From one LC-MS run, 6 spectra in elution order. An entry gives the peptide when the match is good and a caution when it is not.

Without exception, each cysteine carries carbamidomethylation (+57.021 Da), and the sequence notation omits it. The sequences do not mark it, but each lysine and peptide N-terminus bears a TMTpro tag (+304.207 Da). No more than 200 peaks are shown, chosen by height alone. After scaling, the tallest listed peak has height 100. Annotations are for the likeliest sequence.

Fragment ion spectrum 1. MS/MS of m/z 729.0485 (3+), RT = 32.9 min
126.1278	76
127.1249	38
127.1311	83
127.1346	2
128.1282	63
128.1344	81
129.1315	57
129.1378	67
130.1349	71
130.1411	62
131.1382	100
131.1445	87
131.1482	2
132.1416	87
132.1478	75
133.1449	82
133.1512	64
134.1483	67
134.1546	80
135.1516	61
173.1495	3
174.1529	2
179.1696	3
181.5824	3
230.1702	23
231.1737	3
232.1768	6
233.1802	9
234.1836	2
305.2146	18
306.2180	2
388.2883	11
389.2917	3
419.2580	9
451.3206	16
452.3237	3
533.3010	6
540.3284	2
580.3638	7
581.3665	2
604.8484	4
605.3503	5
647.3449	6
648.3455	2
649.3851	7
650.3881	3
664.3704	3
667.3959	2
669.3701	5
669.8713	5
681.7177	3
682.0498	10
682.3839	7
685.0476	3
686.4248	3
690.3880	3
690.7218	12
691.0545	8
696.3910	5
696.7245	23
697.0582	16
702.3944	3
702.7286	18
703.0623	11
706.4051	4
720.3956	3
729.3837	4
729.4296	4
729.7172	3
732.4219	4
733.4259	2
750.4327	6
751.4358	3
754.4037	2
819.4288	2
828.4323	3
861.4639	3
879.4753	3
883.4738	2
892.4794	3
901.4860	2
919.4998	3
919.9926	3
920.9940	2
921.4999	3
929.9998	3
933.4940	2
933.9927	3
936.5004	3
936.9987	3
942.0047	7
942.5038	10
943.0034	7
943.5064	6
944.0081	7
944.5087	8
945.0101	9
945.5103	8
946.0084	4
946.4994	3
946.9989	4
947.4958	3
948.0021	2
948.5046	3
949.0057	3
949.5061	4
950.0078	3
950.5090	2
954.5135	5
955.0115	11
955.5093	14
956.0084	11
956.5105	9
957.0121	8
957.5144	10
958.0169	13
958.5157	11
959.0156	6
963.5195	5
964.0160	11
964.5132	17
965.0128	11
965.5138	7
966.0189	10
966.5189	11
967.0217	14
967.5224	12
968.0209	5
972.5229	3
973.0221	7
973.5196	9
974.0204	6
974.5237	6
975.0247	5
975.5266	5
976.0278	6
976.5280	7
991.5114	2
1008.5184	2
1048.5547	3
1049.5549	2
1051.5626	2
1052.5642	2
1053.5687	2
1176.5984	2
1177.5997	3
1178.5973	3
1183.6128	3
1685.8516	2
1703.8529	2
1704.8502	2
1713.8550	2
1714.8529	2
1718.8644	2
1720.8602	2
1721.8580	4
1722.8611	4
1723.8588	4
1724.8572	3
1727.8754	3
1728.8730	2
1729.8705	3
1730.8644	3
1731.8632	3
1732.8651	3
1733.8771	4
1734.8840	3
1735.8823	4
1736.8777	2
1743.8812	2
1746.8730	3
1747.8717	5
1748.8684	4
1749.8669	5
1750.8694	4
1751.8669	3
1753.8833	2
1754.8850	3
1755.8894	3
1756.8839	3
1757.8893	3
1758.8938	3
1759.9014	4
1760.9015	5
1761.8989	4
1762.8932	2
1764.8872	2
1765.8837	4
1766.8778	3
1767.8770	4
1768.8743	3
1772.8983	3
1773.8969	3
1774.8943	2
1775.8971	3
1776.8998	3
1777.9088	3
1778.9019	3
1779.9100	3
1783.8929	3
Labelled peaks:
  451.32 y1 +K
  580.36 y2 +E
  667.40 y3 +S
  419.26 b1 +N
  533.30 b2 +N
  647.34 b3 +N
  540.33 b4^2 +K
  604.85 b5^2 +E
  669.37 b6^2 +E
  649.39 y3-H2O
  750.43 y4-H3PO4
  879.48 y5-H3PO4
  1008.52 y6-H3PO4
  1749.87 y9-NH3
  754.40 b8-H3PO4^2
  696.39 precursor-H3PO4^3
  305.21 cleaved tag
  126.13 reporter ion
  127.12 reporter ion
  127.13 reporter ion
  127.13 reporter ion
  128.13 reporter ion
  128.13 reporter ion
  129.13 reporter ion
  129.14 reporter ion
  130.13 reporter ion
  130.14 reporter ion
  131.14 reporter ion
  131.14 reporter ion
  131.15 reporter ion
  132.14 reporter ion
  132.15 reporter ion
  133.14 reporter ion
  133.15 reporter ion
  134.15 reporter ion
  134.15 reporter ion
  135.15 reporter ion
  306.22 cleaved tag isotope
  452.32 y1 isotope
  581.37 y2 isotope
  605.35 b5^2 isotope
  648.35 b3 isotope
  650.39 y3-H2O isotope
  669.87 b6^2 isotope
  751.44 y4-H3PO4 isotope
  1750.87 y9-NH3 isotope
  1751.87 y9-NH3 2nd isotope
What it could be:
1. NNNKEET[+79.9663]SEK (0.75)
2. NNNKEETS[+79.9663]EK (0.25)
Source protein: Zinc finger protein, putative (PF3D7_0519600, Q8I3R4); Protein positions: 497-506; Taxon: Plasmodium falciparum

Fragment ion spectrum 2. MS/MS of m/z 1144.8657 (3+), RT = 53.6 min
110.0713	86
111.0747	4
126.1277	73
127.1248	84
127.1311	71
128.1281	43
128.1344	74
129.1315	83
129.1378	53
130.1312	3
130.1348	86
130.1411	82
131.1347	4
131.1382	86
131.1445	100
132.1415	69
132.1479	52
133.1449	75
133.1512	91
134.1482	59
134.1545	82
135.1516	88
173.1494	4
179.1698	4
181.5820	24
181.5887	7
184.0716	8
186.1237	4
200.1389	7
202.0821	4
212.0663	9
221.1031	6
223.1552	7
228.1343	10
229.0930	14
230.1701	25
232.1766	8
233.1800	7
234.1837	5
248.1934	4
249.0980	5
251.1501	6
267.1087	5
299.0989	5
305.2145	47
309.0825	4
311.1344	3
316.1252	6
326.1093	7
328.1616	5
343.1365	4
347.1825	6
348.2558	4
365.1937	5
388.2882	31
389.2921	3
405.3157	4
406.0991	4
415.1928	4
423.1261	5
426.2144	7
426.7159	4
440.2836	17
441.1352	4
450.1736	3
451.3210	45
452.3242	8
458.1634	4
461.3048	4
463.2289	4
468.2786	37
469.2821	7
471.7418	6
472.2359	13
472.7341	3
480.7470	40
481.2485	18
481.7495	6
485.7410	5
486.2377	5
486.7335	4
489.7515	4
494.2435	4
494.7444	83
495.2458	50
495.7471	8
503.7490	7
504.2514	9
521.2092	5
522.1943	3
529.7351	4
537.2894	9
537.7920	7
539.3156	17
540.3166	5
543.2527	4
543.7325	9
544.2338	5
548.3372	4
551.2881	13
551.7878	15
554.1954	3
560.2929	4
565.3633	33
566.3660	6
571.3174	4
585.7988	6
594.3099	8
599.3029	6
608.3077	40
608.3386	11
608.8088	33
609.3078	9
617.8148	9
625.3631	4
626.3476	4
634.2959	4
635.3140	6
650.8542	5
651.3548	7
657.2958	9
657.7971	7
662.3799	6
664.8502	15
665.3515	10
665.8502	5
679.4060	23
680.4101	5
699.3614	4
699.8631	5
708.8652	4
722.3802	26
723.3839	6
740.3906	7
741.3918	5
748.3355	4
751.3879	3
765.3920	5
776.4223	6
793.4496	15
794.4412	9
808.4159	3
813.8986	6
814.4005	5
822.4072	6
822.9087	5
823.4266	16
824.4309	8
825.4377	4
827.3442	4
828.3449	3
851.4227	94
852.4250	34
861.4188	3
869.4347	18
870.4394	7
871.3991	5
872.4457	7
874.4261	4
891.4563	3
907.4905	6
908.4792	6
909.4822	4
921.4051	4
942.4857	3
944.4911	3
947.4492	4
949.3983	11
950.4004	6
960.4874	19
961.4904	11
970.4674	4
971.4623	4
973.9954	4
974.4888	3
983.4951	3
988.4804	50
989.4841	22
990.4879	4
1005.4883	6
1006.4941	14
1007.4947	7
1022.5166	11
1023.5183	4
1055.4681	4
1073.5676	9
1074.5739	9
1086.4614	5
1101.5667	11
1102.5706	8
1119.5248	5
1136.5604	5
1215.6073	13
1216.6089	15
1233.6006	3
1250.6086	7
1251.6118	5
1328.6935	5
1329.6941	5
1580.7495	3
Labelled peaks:
  451.32 y1 +K
  960.49 y5
  480.75 y5^2
  1073.57 y6 +I
  537.29 y6^2
  1233.60 y7 +C
  748.34 y9^2 +DM[+15.9949]
  468.28 b1 +Y
  1328.69 b5
  664.85 b5^2
  942.49 y5-H2O
  471.74 y5-H2O^2
  472.24 y5-NH3^2
  1215.61 y7-H2O
  608.31 y7-H2O^2
  440.28 a1
  305.21 cleaved tag
  126.13 reporter ion
  127.12 reporter ion
  127.13 reporter ion
  128.13 reporter ion
  128.13 reporter ion
  129.13 reporter ion
  129.14 reporter ion
  130.13 reporter ion
  130.13 reporter ion
  130.14 reporter ion
  131.13 reporter ion
  131.14 reporter ion
  131.14 reporter ion
  132.14 reporter ion
  132.15 reporter ion
  133.14 reporter ion
  133.15 reporter ion
  134.15 reporter ion
  134.15 reporter ion
  135.15 reporter ion
  452.32 y1 isotope
  469.28 b1 isotope
  472.73 y5-NH3^2 isotope
  481.25 y5^2 isotope
  481.75 y5^2 2nd isotope
  537.79 y6^2 isotope
  608.81 y7-H2O^2 isotope
  609.31 y7-H2O^2 2nd isotope
  665.35 b5^2 isotope
  665.85 b5^2 2nd isotope
  961.49 y5 isotope
  1074.57 y6 isotope
  1216.61 y7-H2O isotope
  1329.69 b5 isotope
What it could be:
1. YS[+79.9663]FNKFNSFNDM[+15.9949]CINDIS[+79.9663]K (0.25)
2. Y[+79.9663]SFNKFNSFNDM[+15.9949]CINDIS[+79.9663]K (0.15)

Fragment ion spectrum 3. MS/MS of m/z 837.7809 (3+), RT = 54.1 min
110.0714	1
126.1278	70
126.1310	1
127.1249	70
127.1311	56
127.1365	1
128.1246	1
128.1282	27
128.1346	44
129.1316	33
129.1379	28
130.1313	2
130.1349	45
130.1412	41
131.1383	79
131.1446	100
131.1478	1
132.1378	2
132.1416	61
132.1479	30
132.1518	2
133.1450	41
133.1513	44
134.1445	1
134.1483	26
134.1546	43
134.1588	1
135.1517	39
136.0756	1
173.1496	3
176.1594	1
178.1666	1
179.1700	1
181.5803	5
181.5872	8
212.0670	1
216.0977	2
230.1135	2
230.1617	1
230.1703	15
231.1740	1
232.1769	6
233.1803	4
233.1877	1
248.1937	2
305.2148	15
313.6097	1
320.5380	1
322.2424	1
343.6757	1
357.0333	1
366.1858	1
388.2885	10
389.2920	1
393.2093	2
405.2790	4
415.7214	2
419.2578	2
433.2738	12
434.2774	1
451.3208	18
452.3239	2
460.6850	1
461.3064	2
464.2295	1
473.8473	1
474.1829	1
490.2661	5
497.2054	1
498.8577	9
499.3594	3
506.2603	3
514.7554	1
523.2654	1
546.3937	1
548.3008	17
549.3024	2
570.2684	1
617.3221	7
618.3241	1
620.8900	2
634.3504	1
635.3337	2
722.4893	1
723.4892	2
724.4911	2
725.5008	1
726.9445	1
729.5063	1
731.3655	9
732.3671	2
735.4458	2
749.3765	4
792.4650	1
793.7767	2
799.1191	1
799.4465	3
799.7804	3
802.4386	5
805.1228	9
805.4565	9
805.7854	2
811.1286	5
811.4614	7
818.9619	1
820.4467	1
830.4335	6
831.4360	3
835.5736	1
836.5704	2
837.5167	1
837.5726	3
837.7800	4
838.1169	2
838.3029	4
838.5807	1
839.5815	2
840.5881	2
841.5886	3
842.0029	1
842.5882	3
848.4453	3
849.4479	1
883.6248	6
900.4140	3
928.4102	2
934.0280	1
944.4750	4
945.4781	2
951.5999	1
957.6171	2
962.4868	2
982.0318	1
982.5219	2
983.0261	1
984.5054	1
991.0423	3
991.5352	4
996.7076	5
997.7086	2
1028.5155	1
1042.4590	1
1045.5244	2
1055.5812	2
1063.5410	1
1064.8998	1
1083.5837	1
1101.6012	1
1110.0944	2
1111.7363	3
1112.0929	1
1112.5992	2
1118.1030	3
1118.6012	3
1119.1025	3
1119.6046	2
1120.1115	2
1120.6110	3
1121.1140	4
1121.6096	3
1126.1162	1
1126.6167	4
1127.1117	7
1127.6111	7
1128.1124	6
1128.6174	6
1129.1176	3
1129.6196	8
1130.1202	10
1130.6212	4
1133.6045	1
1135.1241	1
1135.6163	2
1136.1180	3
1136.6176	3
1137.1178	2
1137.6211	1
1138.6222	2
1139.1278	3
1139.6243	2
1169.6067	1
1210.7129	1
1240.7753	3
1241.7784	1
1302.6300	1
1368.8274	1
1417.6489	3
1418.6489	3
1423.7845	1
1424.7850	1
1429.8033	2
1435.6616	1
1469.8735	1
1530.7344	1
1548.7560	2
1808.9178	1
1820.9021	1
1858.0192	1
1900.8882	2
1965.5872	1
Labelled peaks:
  451.32 y1 +K
  883.62 y2 +K
  996.71 y3 +L
  498.86 y3^2
  1111.74 y4 +D
  1240.78 y5 +E
  620.89 y5^2
  1368.83 y6 +Q
  1469.87 y7 +T
  735.45 y7^2
  792.47 y8^2 +N
  842.00 y9^2 +V
  433.27 b1 +Q
  548.30 b2 +D
  928.41 b5 +S[+79.9663]NV
  1042.46 b6 +N
  991.04 y12-H3PO4^2
  617.32 b3-H3PO4
  731.37 b4-H3PO4
  830.43 b5-H3PO4
  944.48 b6-H3PO4
  1045.52 b7-H3PO4
  1302.63 b9-H3PO4
  1417.65 b10-H3PO4
  1530.73 b11-H3PO4
  982.03 b12-H3PO4^2
  405.28 a1
  900.41 a5
  805.12 precursor-H3PO4^3
  837.78 precursor^3
  474.18 internal-TQED
  305.21 cleaved tag
  126.13 reporter ion
  126.13 reporter ion
  127.12 reporter ion
  127.13 reporter ion
  127.14 reporter ion
  128.12 reporter ion
  128.13 reporter ion
  128.13 reporter ion
  129.13 reporter ion
  129.14 reporter ion
  130.13 reporter ion
  130.13 reporter ion
  130.14 reporter ion
  131.14 reporter ion
  131.14 reporter ion
  131.15 reporter ion
  132.14 reporter ion
  132.14 reporter ion
  132.15 reporter ion
  132.15 reporter ion
  133.15 reporter ion
  133.15 reporter ion
  134.14 reporter ion
  134.15 reporter ion
  134.15 reporter ion
  134.16 reporter ion
  135.15 reporter ion
  434.28 b1 isotope
  452.32 y1 isotope
  499.36 y3^2 isotope
  549.30 b2 isotope
  618.32 b3-H3PO4 isotope
  732.37 b4-H3PO4 isotope
  805.46 precursor-H3PO4^3 isotope
  805.79 precursor-H3PO4^3 2nd isotope
  831.44 b5-H3PO4 isotope
  838.12 precursor^3 isotope
  945.48 b6-H3PO4 isotope
  991.54 y12-H3PO4^2 isotope
  997.71 y3 isotope
  1241.78 y5 isotope
  1418.65 b10-H3PO4 isotope
What it could be:
1. QDS[+79.9663]NVNTQEDLKK (0.98)
Elemental formula: C85[13C]21H179N22[15N]6O38P; Source protein: Pre-mRNA-processing ATP-dependent RNA helicase PRP5, putative (PF3D7_0508700, Q8I416); Protein positions: 547-559; Taxon: Plasmodium falciparum

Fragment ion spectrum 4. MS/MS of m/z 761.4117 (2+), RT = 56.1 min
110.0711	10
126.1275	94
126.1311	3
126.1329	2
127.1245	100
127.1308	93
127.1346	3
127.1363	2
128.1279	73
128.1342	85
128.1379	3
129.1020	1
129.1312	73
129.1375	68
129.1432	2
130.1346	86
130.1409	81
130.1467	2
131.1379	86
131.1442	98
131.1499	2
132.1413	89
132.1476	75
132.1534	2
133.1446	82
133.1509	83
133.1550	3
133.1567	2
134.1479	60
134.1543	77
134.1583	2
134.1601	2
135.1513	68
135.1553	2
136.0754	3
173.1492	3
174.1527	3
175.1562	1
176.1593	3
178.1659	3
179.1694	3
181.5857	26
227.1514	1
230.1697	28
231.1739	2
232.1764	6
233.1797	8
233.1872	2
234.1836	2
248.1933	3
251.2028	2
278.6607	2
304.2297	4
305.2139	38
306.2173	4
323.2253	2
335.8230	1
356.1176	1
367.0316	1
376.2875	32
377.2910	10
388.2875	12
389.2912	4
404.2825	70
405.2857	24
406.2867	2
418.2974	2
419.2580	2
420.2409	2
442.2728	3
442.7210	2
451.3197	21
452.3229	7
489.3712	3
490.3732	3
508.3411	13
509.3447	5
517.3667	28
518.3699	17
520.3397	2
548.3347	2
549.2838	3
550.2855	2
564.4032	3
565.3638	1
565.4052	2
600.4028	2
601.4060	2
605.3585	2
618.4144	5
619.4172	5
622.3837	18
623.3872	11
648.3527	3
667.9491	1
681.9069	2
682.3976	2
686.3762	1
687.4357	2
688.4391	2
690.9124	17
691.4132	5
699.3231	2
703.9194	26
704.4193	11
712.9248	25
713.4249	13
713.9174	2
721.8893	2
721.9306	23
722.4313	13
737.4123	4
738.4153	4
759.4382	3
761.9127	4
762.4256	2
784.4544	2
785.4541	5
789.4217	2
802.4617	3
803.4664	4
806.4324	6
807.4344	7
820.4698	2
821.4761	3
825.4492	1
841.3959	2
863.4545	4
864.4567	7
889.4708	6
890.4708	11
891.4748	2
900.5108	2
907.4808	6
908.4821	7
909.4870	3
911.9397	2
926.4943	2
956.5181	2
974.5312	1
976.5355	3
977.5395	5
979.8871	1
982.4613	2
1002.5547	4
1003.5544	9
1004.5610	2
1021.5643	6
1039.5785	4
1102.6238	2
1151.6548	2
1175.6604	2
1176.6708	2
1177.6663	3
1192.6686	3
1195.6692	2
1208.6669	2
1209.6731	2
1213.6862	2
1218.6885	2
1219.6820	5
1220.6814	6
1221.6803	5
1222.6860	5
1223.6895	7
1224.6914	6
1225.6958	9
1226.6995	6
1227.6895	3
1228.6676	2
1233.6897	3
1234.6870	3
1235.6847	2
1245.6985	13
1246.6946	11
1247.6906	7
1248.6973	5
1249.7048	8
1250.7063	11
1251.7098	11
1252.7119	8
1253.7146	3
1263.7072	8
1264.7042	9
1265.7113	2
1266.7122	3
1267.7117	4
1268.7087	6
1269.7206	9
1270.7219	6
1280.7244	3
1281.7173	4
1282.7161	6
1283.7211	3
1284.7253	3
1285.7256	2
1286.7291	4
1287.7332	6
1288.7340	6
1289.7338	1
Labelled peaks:
  451.32 y1 +K
  508.34 y2 +G
  622.38 y3 +N
  737.41 y4 +D
  404.28 b1 +V
  517.37 b2 +I
  618.41 b3 +T
  605.36 y3-NH3
  806.43 y5-H3PO4
  907.48 y6-H3PO4
  600.40 b3-H2O
  687.44 b4-H3PO4
  802.46 b5-H3PO4
  376.29 a1
  489.37 a2
  305.21 cleaved tag
  126.13 reporter ion
  126.13 reporter ion
  126.13 reporter ion
  127.12 reporter ion
  127.13 reporter ion
  127.13 reporter ion
  127.14 reporter ion
  128.13 reporter ion
  128.13 reporter ion
  128.14 reporter ion
  129.13 reporter ion
  129.14 reporter ion
  129.14 reporter ion
  130.13 reporter ion
  130.14 reporter ion
  130.15 reporter ion
  131.14 reporter ion
  131.14 reporter ion
  131.15 reporter ion
  132.14 reporter ion
  132.15 reporter ion
  132.15 reporter ion
  133.14 reporter ion
  133.15 reporter ion
  133.16 reporter ion
  133.16 reporter ion
  134.15 reporter ion
  134.15 reporter ion
  134.16 reporter ion
  134.16 reporter ion
  135.15 reporter ion
  135.16 reporter ion
  306.22 cleaved tag isotope
  377.29 a1 isotope
  405.29 b1 isotope
  406.29 b1 2nd isotope
  452.32 y1 isotope
  509.34 y2 isotope
  518.37 b2 isotope
  601.41 b3-H2O isotope
  623.39 y3 isotope
  807.43 y5-H3PO4 isotope
What it could be:
1. VITS[+79.9663]DNGK (0.99)
Elemental formula: C50[13C]14H111N12[15N]4O23P; Source protein: Trophozoite exported protein 1 (TEX1, Q6LFN2); Protein positions: 294-301; Taxon: Plasmodium falciparum

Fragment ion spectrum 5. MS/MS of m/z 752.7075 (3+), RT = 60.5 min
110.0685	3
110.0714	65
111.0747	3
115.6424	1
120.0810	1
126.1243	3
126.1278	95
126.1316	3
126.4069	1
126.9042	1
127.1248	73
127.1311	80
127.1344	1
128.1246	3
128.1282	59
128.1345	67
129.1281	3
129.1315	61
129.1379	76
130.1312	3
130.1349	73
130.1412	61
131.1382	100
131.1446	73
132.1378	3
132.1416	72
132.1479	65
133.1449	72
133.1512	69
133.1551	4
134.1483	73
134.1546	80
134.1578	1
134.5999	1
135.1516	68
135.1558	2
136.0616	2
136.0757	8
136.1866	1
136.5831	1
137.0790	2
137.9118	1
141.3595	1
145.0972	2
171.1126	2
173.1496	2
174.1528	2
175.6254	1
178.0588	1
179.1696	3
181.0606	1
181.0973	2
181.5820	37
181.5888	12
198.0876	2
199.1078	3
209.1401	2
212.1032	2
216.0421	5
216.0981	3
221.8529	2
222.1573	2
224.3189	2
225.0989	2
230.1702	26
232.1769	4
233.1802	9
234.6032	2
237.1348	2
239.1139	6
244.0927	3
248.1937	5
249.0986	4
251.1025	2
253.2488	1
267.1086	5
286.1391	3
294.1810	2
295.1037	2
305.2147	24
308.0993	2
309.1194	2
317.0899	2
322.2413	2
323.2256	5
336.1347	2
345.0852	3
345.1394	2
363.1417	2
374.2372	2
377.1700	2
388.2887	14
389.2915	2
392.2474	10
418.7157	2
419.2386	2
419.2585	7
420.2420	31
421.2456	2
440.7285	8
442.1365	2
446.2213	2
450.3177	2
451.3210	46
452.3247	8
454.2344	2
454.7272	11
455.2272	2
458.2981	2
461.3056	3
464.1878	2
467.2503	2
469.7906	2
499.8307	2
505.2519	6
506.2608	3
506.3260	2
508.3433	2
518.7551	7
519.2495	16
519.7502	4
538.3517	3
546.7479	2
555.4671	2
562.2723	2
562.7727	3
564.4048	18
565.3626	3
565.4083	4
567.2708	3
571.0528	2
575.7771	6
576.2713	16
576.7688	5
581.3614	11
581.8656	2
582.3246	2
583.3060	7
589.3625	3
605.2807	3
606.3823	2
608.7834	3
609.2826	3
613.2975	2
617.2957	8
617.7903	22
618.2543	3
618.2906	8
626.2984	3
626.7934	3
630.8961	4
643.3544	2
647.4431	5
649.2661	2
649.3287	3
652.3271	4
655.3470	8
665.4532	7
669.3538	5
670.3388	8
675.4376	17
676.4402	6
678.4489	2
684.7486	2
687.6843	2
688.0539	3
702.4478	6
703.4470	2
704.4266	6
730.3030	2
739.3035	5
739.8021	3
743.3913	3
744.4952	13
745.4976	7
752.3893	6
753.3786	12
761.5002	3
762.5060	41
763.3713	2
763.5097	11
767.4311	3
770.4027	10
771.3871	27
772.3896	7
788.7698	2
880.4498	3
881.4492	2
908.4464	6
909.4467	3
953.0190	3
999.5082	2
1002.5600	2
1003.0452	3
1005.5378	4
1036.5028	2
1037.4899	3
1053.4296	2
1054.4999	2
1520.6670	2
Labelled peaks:
  451.32 y1 +K
  564.40 y2 +L
  665.45 y3 +T
  762.51 y4 +P
  1005.54 y5 +Y[+79.9663]
  613.30 y12^3
  419.26 b1 +N
  582.32 b2 +Y
  669.35 b3 +S
  770.40 b4 +T
  454.23 b5^2 +H
  1036.50 b6 +E
  518.76 b6^2
  575.78 b7^2 +N
  626.30 b8^2 +T
  647.44 y3-H2O
  744.50 y4-H2O
  652.33 b3-NH3
  617.30 b8-H2O^2
  617.79 b8-NH3^2
  739.30 b9-NH3^2
  345.14 internal-ENT
  442.14 internal-TY[+79.9663]P
  110.07 H immonium
  136.08 Y immonium
  216.04 Y(ph) immonium
  305.21 cleaved tag
  126.12 reporter ion
  126.13 reporter ion
  126.13 reporter ion
  127.12 reporter ion
  127.13 reporter ion
  127.13 reporter ion
  128.12 reporter ion
  128.13 reporter ion
  128.13 reporter ion
  129.13 reporter ion
  129.13 reporter ion
  129.14 reporter ion
  130.13 reporter ion
  130.13 reporter ion
  130.14 reporter ion
  131.14 reporter ion
  131.14 reporter ion
  132.14 reporter ion
  132.14 reporter ion
  132.15 reporter ion
  133.14 reporter ion
  133.15 reporter ion
  133.16 reporter ion
  134.15 reporter ion
  134.15 reporter ion
  134.16 reporter ion
  135.15 reporter ion
  135.16 reporter ion
  111.07 H immonium isotope
  137.08 Y immonium isotope
  452.32 y1 isotope
  565.41 y2 isotope
  618.29 b8-NH3^2 isotope
  739.80 b9-NH3^2 isotope
  745.50 y4-H2O isotope
  763.51 y4 isotope
What it could be:
1. NYSTHENTY[+79.9663]PTLK (0.80)
2. NYSTHENT[+79.9663]YPTLK (0.05)
Source protein: Plasmodium RESA N-terminal domain-containing protein (PF3D7_0532300, Q8I3F1); Protein positions: 339-351; Taxon: Plasmodium falciparum

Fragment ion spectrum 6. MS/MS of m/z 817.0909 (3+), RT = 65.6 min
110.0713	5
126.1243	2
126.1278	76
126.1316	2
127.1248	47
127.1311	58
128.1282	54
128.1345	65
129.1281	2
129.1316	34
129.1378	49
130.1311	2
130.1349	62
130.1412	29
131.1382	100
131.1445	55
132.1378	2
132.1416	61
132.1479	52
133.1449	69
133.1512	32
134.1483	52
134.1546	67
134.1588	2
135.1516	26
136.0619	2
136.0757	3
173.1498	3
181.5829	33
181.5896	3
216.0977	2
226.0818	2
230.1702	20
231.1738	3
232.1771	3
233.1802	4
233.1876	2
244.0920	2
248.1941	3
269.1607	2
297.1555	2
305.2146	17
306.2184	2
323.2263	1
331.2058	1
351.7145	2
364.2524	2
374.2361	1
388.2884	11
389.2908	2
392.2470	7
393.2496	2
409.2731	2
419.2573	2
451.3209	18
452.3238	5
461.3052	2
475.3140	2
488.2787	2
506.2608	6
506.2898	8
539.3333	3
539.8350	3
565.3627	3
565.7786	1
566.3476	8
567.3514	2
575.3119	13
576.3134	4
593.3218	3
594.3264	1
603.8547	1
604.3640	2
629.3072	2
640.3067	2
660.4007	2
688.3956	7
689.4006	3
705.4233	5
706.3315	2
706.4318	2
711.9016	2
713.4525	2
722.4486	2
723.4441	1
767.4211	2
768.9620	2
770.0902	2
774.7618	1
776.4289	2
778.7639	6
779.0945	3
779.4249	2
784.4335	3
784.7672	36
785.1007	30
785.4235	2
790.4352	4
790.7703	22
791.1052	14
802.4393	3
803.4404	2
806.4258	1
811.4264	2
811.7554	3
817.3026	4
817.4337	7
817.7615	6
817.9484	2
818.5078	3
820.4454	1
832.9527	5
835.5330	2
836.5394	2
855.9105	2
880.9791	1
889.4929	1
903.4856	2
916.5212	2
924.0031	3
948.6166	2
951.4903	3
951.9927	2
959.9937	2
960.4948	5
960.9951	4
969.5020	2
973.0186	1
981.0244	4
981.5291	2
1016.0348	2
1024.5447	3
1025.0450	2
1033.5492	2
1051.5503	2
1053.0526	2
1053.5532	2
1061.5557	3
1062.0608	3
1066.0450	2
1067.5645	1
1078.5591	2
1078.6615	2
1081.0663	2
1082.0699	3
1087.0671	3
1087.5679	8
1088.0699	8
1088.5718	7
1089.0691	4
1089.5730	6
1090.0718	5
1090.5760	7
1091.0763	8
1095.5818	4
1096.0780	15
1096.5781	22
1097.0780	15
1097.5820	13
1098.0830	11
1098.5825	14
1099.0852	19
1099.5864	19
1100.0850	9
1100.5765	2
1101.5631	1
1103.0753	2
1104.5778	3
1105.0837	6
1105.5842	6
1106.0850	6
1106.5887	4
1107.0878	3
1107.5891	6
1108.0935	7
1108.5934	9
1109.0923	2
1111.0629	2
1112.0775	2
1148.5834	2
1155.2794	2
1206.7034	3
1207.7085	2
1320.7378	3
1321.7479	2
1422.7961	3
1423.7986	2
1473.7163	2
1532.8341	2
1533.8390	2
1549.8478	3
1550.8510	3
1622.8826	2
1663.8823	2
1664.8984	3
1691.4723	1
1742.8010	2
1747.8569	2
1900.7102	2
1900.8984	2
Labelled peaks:
  451.32 y1 +K
  566.35 y2 +D
  722.45 y3 +R
  835.53 y4 +I
  948.62 y5 +I
  539.33 y6^2 +E
  1206.70 y7 +E
  603.85 y7^2
  1320.74 y8 +N
  1549.85 y10 +QT
  1663.88 y11 +N
  392.25 b1 +S
  506.29 b2 +N
  705.42 y3-NH3
  1532.83 y10-NH3
  488.28 b2-H2O
  575.31 b3-H3PO4
  688.40 b4-H3PO4
  802.44 b5-H3PO4
  364.25 a1
  784.43 precursor-H3PO4^3
  305.21 cleaved tag
  126.12 reporter ion
  126.13 reporter ion
  126.13 reporter ion
  127.12 reporter ion
  127.13 reporter ion
  128.13 reporter ion
  128.13 reporter ion
  129.13 reporter ion
  129.13 reporter ion
  129.14 reporter ion
  130.13 reporter ion
  130.13 reporter ion
  130.14 reporter ion
  131.14 reporter ion
  131.14 reporter ion
  132.14 reporter ion
  132.14 reporter ion
  132.15 reporter ion
  133.14 reporter ion
  133.15 reporter ion
  134.15 reporter ion
  134.15 reporter ion
  134.16 reporter ion
  135.15 reporter ion
  306.22 cleaved tag isotope
  393.25 b1 isotope
  452.32 y1 isotope
  539.84 y6^2 isotope
  567.35 y2 isotope
  576.31 b3-H3PO4 isotope
  689.40 b4-H3PO4 isotope
  706.43 y3-NH3 isotope
  803.44 b5-H3PO4 isotope
  836.54 y4 isotope
  1207.71 y7 isotope
  1321.75 y8 isotope
  1533.84 y10-NH3 isotope
  1550.85 y10 isotope
  1664.90 y11 isotope
What it could be:
1. SNS[+79.9663]LNQTNEEIIRDK (0.90)
2. SNSLNQT[+79.9663]NEEIIRDK (0.05)
Elemental formula: C87[13C]14H172N25[15N]4O38P; Source protein: Inner membrane complex protein 1f, putative (PF3D7_1351700, A0A5K1K988); Protein positions: 100-114; Taxon: Plasmodium falciparum

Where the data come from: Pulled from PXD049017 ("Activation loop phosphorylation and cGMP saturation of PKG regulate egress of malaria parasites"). The sample originates from Plasmodium falciparum 3D7. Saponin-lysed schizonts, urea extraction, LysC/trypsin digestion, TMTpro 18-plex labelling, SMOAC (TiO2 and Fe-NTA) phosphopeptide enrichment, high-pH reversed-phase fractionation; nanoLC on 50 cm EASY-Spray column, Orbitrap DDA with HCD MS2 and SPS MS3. Conditions of this sample: strain: 3D7; material: schizonts; treatment: compound 2 for 2 h then washout for 15 min; extract: phosphopeptides (SMOAC TiO2 and Fe-NTA), high pH reversed-phase fraction; tmt mix: PKG-GFP control, pkg T695A and pkg T695E lines (rapamycin treated), 3 biological x 2 technical replicates; fraction: 4. Protease for the digest: trypsin. Tandem mass spectra were obtained on Orbitrap Eclipse by means of HCD fragmentation.